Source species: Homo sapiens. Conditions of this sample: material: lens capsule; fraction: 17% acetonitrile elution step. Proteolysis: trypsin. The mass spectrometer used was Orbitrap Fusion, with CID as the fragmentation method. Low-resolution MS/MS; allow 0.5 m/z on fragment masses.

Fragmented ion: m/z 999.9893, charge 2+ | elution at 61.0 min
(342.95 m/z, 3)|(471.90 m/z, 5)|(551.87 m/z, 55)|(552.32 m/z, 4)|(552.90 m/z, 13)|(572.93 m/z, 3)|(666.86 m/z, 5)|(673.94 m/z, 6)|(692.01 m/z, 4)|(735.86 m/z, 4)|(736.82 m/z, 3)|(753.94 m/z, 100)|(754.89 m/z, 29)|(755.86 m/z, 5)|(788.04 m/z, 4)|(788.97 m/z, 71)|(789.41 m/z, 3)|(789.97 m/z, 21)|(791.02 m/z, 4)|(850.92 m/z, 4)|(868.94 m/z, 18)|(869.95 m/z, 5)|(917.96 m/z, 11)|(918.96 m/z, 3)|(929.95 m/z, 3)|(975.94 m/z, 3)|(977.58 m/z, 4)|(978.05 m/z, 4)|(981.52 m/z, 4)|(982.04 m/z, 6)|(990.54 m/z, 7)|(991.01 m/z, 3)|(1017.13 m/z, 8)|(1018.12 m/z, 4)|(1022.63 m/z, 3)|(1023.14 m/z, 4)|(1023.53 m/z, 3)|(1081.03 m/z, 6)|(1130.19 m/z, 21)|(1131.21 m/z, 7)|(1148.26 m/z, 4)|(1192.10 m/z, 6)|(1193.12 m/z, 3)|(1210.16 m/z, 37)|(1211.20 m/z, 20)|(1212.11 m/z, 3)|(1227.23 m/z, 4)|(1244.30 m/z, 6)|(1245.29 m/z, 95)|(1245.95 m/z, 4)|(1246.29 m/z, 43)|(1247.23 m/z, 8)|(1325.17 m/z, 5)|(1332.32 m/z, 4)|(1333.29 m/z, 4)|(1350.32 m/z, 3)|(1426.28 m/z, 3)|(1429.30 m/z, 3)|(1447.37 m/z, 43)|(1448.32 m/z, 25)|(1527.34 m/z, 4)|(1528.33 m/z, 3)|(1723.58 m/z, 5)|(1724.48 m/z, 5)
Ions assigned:
- 551.87: y4
- 666.86: y5
- 753.94: y6
- 868.94: y7
- 982.04: y8
- 1210.16: y10
- 1325.17: y11
- 1426.28: y12
- 1527.34: y13
- 342.95: b1
- 471.90: b2
- 572.93: b3
- 673.94: b4
- 788.97: b5
- 1017.13: b7
- 1130.19: b8
- 1245.29: b9
- 1332.32: b10
- 1447.37: b11
- 1723.58: b13
- 735.86: y6-H2O
- 850.92: y7-H2O
- 1192.10: y10-H2O
- 1227.23: b9-H2O
- 1429.30: b11-H2O
- 754.89: y6 M+1
- 869.95: y7 M+1
- 1018.12: b7 M+1
- 1131.21: b8 M+1
- 1211.20: y10 M+1
- 1333.29: b10 M+1
- 1448.32: b11 M+1
- 1528.33: y13 M+1
- 1724.48: b13 M+1
Best match: [+229.1629]-LETTN[+0.9840]EVIDSDFETR, confident, 98%
PTMs: a TMT 6/10/11-plex tag on the N-terminus and deamidation on N5; Elemental formula: C82[13C]4H136N19[15N]O34; Calculated monoisotopic mass: 1997.9632 Da; Precursor error: +0.4 ppm; Share of listed intensity explained: 76%; Bonds covered: 11 of 14; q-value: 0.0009; Measured neutral mass: 1997.964 Da